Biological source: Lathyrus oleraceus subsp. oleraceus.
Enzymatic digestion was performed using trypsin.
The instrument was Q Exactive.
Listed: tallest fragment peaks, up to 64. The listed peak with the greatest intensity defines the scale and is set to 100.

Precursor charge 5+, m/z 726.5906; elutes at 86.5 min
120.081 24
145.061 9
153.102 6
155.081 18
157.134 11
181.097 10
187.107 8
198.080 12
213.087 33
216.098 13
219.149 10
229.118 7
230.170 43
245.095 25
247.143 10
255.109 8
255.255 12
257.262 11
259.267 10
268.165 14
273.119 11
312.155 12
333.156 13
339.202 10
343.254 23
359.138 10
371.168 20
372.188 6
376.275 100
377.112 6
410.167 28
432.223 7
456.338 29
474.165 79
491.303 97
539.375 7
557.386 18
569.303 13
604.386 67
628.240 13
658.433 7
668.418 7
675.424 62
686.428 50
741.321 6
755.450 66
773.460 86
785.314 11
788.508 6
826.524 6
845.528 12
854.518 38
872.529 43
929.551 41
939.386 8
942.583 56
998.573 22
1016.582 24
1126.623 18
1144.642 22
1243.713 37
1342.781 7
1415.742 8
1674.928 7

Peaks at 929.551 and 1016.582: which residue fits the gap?
The peaks are 87.031 apart, matching serine (S) with residue mass 87.032.

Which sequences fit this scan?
{"[TMT6plex]-LITESVGSQVVGQFVEPDVPM[Oxidation]NDPGLALDK[TMT6plex]": "99%"}

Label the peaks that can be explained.
120.081	imm. F
145.061	int. GS
155.081	int. PG
187.107	int. SV
213.087	int. PD
216.098	int. SQ
219.149	int. FV-CO
229.118	int. VE
230.170	cleaved tag
245.095	int. PM[Oxidation]
247.143	int. FV
255.109	int. GSQ-H2O
268.165	int. PGL
273.119	int. GSQ
312.155	int. PDV
333.156	int. GQF
339.202	int. PGLA
343.254	b1
359.138	int. PM[Oxidation]N
372.188	int. VGSQ
376.275	y1
377.112	int. M[Oxidation]ND
432.223	int. VGQF
456.338	b2
474.165	int. PM[Oxidation]ND
491.303	y2
539.375	b3-H2O
557.386	b3
604.386	y3
628.240	int. PM[Oxidation]NDPG
658.433	a4
668.418	b4-H2O
675.424	y4
686.428	b4
755.450	b5-H2O
773.460	b5
788.508	y5
845.528	y6
854.518	b6-H2O
872.529	b6
929.551	b7
942.583	y7
998.573	b8-H2O
1016.582	b8
1126.623	b9-H2O
1144.642	b9
1243.713	b10
1342.781	b11
1415.742	y11
1674.928	b14

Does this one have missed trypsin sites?
Zero missed sites.